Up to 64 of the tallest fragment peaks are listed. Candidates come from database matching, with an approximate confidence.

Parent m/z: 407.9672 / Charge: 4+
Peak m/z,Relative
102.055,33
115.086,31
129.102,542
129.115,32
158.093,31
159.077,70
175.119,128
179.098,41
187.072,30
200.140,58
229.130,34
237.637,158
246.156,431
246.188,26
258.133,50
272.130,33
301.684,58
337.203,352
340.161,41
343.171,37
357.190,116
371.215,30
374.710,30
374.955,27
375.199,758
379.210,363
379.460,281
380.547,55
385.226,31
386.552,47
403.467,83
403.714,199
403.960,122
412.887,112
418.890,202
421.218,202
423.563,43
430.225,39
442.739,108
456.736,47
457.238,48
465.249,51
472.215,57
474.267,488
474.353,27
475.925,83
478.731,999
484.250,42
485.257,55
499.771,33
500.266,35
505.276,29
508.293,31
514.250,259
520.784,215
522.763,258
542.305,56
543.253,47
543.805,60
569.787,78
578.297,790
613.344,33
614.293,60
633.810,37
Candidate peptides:
- DAREAAARDAKVEAR (prob. 0.99)
Molecular formula: C65H113N25O24 | Theoretical neutral mass: 1627.8390 Da | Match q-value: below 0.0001
What each peak is: immonium E 102.055 | immonium R 129.115 | y1-NH3 158.093 | a2 159.077 | y1 175.119 | y3-H2O++ 179.098 | b2 187.072 | int(AK) 200.140 | y2-NH3 229.130 | y4++ 237.637 | y2 246.156 | b5++ 272.130 | y5++ 301.684 | y6++ 337.203 | b3 343.171 | y3-H2O 357.190 | y3 375.199 | y14++++ 379.210 | y14++++ 13C 379.460 | y11+++ 386.552 | parent-H2O++++ 403.467 | parent-NH3++++ 403.714 | b12+++ 418.890 | b8++ 421.218 | y4-NH3 457.238 | b4 472.215 | y4 474.267 | b9++ 478.731 | y9-NH3++ 499.771 | y14+++ 505.276 | b10++ 514.250 | b5 543.253 | y10++ 543.805 | b11-NH3++ 569.787 | b11++ 578.297 | b6 614.293

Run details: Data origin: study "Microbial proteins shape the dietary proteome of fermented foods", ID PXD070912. Metaproteomic survey of 17 fermented foods, each analysed in triplicate, to measure how much microbial protein contributes to the food proteome. This subset holds three tempeh runs. The sample: material: tempeh; extract: SDS lysate, S-Trap tryptic peptides. Proteolysis: trypsin. Spectra were acquired by HCD fragmentation; the instrument was Orbitrap Exploris 480.